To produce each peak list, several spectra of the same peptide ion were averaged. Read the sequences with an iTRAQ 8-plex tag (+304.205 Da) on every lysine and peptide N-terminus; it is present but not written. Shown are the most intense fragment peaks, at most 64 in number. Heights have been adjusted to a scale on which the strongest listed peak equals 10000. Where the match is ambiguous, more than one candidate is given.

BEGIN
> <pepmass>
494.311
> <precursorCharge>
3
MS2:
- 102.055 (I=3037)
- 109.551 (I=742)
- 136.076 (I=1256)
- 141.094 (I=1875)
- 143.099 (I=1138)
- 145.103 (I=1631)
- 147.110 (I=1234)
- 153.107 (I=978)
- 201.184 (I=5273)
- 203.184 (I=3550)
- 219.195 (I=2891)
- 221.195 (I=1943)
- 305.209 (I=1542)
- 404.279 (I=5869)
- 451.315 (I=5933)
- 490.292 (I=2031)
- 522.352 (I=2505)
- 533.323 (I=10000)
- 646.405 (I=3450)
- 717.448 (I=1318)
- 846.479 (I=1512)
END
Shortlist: {"VEIAELAK": "99%"}
Matched intensity: 59%
Bond coverage: 7 of 7
Order not shown by the fragments: none
Ion assignments: b2 (533.323), y1 (451.315), b1 (404.279), b3 (646.405), Imm-E (102.055), y2 (522.352), cleaved tag (305.209), b5 (846.479), b4 (717.448)

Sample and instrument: Species of origin: Arabidopsis thaliana. Peptides were fragmented with HCD.